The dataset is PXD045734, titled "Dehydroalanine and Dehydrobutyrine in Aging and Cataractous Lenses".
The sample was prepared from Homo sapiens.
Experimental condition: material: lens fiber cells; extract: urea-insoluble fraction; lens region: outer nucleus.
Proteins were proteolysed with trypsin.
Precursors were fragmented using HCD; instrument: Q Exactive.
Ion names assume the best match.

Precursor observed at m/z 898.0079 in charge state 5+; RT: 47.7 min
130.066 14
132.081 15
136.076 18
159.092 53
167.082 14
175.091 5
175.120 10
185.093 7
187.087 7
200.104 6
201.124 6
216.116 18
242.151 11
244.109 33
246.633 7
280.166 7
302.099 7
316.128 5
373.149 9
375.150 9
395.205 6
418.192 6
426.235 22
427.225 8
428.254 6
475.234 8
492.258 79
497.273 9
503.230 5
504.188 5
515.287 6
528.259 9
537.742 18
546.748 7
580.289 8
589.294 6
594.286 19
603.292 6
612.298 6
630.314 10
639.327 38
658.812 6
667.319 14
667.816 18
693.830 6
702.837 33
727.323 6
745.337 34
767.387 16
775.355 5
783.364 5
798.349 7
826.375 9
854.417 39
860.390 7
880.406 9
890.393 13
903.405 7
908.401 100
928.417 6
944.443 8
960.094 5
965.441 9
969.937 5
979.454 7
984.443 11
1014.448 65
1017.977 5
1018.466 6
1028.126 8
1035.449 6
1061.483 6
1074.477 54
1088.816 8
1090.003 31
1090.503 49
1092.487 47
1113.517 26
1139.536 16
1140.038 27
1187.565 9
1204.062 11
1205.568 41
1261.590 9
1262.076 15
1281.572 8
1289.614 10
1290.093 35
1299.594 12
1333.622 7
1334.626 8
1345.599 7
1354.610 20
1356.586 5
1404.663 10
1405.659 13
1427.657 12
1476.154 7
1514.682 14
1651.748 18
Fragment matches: 175.120 y1 +R, 395.205 y3 +GY, 492.258 y4 +P, 246.633 y4^2, 639.327 y5 +F, 767.387 y6 +Q, 854.417 y7 +S, 1014.448 y8 +C[+57.0215], 1113.517 y9 +V, 1299.594 y10 +W, 1427.657 y12 +GA, 1514.682 y13 +S, 1651.748 y14 +H, 826.375 y14^2, 944.443 y16^2 +HV, 1017.977 y17^2 +F, 1061.483 y18^2 +S, 1090.003 y19^2 +G, 1139.536 y20^2 +V, 1204.062 y21^2 +E, 1290.093 y23^2 +GN[+0.9840], 860.390 y23^3, 1354.610 y24^2 +E, 903.405 y24^3, 965.441 y25^3 +W, 1476.154 y26^2 +G, 984.443 y26^3, 1028.126 y27^3 +M, 428.254 b4, 515.287 b5 +S, 630.314 b6 +D, 745.337 b7 +D, 908.401 b8 +Y, 503.230 b9^2 +P, 1092.487 b10 +S, 546.748 b10^2, 1205.568 b11 +L, 603.292 b11^2, 1333.622 b12 +Q, 667.319 b12^2, 1404.663 b13 +A, 702.837 b13^2, 475.234 y4-NH3, 1345.599 y24-H2O^2, 497.273 b5-H2O, 612.298 b6-H2O, 727.323 b7-H2O, 890.393 b8-H2O, 1074.477 b10-H2O, 537.742 b10-H2O^2, 1187.565 b11-H2O, 594.286 b11-H2O^2, 658.812 b12-NH3^2, 693.830 b13-H2O^2, 880.406 a8, 167.082 int(PS-H2O), 185.093 int(PS), 200.104 int(QA), 201.124 int(LS), 216.116 int(GW-CO), 242.151 int(LQ), 244.109 int(GW), 302.099 int(EGN[+0.9840]), 316.128 int(WE), 373.149 int(GWE), 375.150 int(MGW), 426.235 int(PSLQ), 136.076 immonium Y, 159.092 immonium W, 667.816 b12^2 13C, 1090.503 y19^2 13C, 1140.038 y20^2 13C, 1334.626 b12 13C, 1405.659 b13 13C
Candidates:
* KGELSDDYPSLQAMGWEGN[+0.9840]EVGSFHVHSGAWVC[+57.0215]SQFPGYR	0.95
Mods: deamidation on N19 and carbamidomethylation on C33 | Molecular formula: C199H281N53O63S2 | Cleavages seen: 32 of 39 | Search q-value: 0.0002 | Taxon: Homo sapiens | Residues the ladder does not order: K1-L4, G18-N19, H25-V26, G29-A30, G38-Y39